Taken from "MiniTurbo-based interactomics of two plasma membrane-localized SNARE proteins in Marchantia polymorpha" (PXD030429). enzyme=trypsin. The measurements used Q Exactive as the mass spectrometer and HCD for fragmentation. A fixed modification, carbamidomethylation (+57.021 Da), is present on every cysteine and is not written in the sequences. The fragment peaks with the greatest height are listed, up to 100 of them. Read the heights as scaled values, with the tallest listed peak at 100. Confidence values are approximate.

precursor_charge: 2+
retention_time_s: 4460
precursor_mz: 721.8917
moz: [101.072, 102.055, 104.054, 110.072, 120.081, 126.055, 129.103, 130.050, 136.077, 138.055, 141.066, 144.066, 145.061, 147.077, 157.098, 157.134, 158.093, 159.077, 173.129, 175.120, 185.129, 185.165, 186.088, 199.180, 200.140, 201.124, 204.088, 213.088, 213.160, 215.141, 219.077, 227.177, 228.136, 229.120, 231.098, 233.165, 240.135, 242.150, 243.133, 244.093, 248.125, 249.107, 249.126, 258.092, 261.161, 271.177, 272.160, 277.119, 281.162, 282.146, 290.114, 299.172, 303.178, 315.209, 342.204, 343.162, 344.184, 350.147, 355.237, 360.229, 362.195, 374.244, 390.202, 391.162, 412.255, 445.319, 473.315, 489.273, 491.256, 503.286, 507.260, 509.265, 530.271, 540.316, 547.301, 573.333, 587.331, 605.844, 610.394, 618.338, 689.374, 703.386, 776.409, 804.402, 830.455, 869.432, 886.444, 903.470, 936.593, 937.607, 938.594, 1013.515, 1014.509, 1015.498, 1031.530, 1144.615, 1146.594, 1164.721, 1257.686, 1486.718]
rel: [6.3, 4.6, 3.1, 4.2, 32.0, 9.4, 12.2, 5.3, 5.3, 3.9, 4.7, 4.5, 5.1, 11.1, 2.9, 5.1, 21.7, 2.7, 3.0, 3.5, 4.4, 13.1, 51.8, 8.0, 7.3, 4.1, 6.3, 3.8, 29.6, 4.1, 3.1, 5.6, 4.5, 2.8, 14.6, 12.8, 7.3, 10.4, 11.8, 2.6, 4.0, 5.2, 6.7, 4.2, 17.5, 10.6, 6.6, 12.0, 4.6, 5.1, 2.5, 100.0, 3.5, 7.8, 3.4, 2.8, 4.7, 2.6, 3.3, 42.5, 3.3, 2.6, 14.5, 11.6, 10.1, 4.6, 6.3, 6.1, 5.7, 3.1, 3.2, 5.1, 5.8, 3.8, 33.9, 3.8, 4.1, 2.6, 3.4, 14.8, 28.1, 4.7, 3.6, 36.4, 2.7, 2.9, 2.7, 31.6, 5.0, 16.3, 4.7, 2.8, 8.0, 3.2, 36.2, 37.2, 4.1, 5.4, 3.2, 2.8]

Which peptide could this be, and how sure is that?
NAIIQVDAAPFRQ (prob. 99%)

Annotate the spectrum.
147.077 y1
303.178 y2
547.301 y4
618.338 y5
689.374 y6
804.402 y7
903.470 y8
1031.530 y9
1144.615 y10
186.088 b2
299.172 b3
412.255 b4
540.316 b5
130.050 y1-NH3
530.271 y4-NH3
886.444 y8-NH3
1013.515 y9-H2O
1014.509 y9-NH3
507.260 y9-H2O(2+)
281.162 b3-H2O
282.146 b3-NH3
158.093 a2
271.177 a3
157.134 internal-AI-CO
185.129 internal-AI
199.180 internal-II-CO
200.140 internal-QV-CO
227.177 internal-II
228.136 internal-QV
240.135 internal-AAP
242.150 internal-IQ
343.162 internal-QVD
355.237 internal-IIQ
101.072 Imm-Q
120.081 Imm-F

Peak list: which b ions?
b2, b3, b4 and b5.

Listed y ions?
y1, y2, y4, y5, y6, y7, y8, y9 and y10.